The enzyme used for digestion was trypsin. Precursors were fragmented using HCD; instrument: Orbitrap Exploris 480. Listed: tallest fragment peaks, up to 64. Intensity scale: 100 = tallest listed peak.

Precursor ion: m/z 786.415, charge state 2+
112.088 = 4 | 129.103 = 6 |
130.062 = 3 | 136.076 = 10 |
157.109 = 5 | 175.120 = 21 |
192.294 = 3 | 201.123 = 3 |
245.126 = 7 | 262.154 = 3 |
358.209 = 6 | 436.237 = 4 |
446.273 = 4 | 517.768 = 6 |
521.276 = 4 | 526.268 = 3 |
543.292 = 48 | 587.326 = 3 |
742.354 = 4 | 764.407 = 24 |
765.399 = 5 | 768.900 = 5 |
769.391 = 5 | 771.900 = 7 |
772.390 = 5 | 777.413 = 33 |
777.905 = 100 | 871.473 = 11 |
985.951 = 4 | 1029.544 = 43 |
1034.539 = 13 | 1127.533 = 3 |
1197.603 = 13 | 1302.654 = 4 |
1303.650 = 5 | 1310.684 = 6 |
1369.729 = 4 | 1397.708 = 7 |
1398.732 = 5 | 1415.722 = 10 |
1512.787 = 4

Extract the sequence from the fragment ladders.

In neutral form, the 2+ precursor at m/z 786.415 has a mass of 1570.815 Da.

Take water plus a proton (19.018) as the start and read the y series from the C-terminus:
y1 175.120: +156.102 = R
y2 262.154: +87.034 = S
y? 1029.544: +767.390 = a gap of unknown composition
y? 1302.654: +273.110 = possibly S + W
y? 1415.722: +113.068 = L/I
Last y -> MH+ (whole peptide): 156.10 = R

b ions in order from the N-terminus, measured from a proton (1.007):
b? 543.292: +542.285 = a gap of unknown composition
b? 772.390: +229.098 = possibly Q + T
b? 871.473: +99.083 = V
b? 1034.539: +163.066 = Y
b? 1197.603: +163.064 = Y
b? 1310.684: +113.081 = L/I
b? 1397.708: +87.024 = S
Last b -> MH+ - H2O (whole peptide): 156.10 = R

Combined: RL[273.110][229.098]VYYLSR. These steps give only the mass of each gap. Leu and Ile weigh the same, so both are written L.

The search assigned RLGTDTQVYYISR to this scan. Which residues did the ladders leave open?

273.110: GTD, 273.096 by calculation
229.098: TQ, 229.106 by calculation
Its calculated mass is 1570.810 Da, and the precursor gives 1570.815.

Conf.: 0.99
What each peak is: y1 (175.120), y2 (262.154), y8 (1029.544), y11 (1302.654), y12 (1415.722), b5 (543.292), b7 (772.390), b8 (871.473), b8(2+) (436.237), b9 (1034.539), b9(2+) (517.768), b10 (1197.603), b11 (1310.684), b12 (1397.708), y1-H2O (157.109), y2-NH3 (245.126), y3-NH3 (358.209), y4-NH3 (521.276), y9-NH3 (1127.533), b5-NH3 (526.268), a12 (1369.729), prec-H2O(2+) (777.413), prec-NH3(2+) (777.905), IS internal (201.123), imm R-NH3 (112.088), imm Y (136.076), y11 M+1 (1303.650)